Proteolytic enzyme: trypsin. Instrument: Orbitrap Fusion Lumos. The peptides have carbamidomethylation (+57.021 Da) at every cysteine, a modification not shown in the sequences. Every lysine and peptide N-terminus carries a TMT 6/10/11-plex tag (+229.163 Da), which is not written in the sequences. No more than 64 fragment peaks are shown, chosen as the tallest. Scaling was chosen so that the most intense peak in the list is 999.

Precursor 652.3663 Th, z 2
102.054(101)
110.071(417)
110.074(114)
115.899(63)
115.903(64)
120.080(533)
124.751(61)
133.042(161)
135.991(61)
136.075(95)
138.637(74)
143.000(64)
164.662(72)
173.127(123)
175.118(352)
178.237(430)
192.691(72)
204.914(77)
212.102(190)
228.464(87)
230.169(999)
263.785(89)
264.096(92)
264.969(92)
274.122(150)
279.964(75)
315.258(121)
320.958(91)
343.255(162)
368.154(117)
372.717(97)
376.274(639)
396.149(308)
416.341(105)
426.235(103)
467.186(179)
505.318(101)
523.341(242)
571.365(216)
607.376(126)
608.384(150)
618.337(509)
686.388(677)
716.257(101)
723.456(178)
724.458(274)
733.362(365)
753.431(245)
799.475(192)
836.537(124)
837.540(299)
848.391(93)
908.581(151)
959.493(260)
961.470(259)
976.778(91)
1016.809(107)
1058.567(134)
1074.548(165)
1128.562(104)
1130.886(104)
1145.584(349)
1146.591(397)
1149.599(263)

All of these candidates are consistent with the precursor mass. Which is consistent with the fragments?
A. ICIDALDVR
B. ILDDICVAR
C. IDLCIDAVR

Which one? B, ILDDICVAR. Counting the matched b and y ions gives 3 for A, 11 for B and 6 for C.

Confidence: very strong
Interpreted peaks:
* 133.042 = imm. C(cam)
* 175.118 = y1
* 230.169 = tag ion
* 315.258 = a1
* 343.255 = b1
* 571.365 = b3
* 618.337 = y5
* 686.388 = b4
* 733.362 = y6
* 799.475 = b5
* 848.391 = y7
* 959.493 = b6
* 961.470 = y8
* 1058.567 = b7